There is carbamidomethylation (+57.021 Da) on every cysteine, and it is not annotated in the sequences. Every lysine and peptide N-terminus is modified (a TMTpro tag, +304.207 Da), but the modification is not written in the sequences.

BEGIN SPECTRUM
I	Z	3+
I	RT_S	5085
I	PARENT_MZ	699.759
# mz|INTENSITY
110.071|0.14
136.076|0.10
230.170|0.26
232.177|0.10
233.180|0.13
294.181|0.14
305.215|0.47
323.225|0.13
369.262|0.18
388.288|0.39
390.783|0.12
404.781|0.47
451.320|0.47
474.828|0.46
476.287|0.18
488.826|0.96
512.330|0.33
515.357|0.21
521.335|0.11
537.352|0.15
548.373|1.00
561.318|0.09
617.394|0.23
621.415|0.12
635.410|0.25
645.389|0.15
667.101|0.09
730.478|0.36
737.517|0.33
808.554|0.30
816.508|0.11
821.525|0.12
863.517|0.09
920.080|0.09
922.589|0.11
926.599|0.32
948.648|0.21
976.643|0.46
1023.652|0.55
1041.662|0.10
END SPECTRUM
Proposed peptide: KAPAPPVLS(ph)PK
Estimated confidence: 0.99
Calculated monoisotopic mass: 2096.2580 Da; Explained intensity: 70%; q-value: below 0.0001; Protein match: EH domain-binding protein 1 (EHBP1, Q8NDI1); Residues: 400-410; Species: Homo sapiens; Measured neutral mass: 2096.255 Da
Peak annotations: 294.18 [internal-PPV], 305.22 [cleaved tag], 369.26 [b1^2], 404.78 [b2^2], 451.32 [y1], 488.83 [b4^2], 512.33 [y7-H3PO4^2], 537.35 [b5^2], 548.37 [y2], 561.32 [y7^2], 617.39 [y3-H3PO4], 635.41 [b7^2], 667.10 [prec-H3PO4^3], 730.48 [y4-H3PO4], 737.52 [b1], 808.55 [b2], 926.60 [y6-H3PO4], 948.65 [a4], 976.64 [b4], 1023.65 [y7-H3PO4]

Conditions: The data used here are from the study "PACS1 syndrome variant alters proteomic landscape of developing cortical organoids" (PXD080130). The sample was obtained from Homo sapiens. Recorded for this sample: material: cortical organoids. Peptides were generated by digestion with trypsin. Run on Orbitrap Fusion Lumos, fragmented with HCD.